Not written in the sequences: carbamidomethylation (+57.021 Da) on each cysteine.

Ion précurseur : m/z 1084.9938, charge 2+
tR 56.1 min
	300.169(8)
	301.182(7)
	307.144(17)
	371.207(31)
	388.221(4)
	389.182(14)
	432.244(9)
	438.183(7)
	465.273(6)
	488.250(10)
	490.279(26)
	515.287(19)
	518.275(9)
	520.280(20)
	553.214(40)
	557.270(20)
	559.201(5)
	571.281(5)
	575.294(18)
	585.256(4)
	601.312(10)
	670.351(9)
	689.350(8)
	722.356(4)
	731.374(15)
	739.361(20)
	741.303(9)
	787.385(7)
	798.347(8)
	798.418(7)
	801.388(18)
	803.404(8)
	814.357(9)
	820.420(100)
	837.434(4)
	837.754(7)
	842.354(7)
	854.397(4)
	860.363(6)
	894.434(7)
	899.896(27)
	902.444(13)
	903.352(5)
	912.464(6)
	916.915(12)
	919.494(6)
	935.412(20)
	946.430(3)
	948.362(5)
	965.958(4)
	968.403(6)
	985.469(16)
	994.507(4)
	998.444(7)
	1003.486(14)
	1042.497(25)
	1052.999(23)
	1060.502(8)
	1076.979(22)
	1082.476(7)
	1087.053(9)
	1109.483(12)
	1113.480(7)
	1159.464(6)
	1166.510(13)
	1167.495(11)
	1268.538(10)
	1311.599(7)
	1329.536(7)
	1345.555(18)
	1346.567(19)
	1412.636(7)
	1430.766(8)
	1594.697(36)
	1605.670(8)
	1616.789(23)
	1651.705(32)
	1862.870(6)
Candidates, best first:
- IWAFGPETTGPNM(+15.99)VVDMCK - 99%
Modifications: oxidation on M13 | Calculated mass: 2167.9741 Da | Explained intensity: 43% | Backbone bonds with an ion: 11 of 18 | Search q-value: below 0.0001 | Organism: Arabidopsis thaliana
Ions assigned: 300.169 b2, 307.144 y2, 371.207 b3, 438.183 y3, 490.279 a4, 518.275 b4, 553.214 y4, 575.294 b5, 801.388 b7, 899.896 y16²⁺, 902.444 b8, 935.412 y17²⁺, 985.469 b9-H2O, 1003.486 b9, 1042.497 b10-H2O, 1052.999 parent-CH4SO²⁺, 1060.502 b10, 1109.483 y9, 1166.510 y10, 1594.697 y14, 1616.789 b15, 1651.705 y15, 1862.870 b17

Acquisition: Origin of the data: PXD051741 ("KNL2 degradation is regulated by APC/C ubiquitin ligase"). Species: Arabidopsis thaliana. Conditions of this sample: extract: IgG bead affinity purification, in-gel tryptic digest. The proteins were cleaved with trypsin. Run on maXis.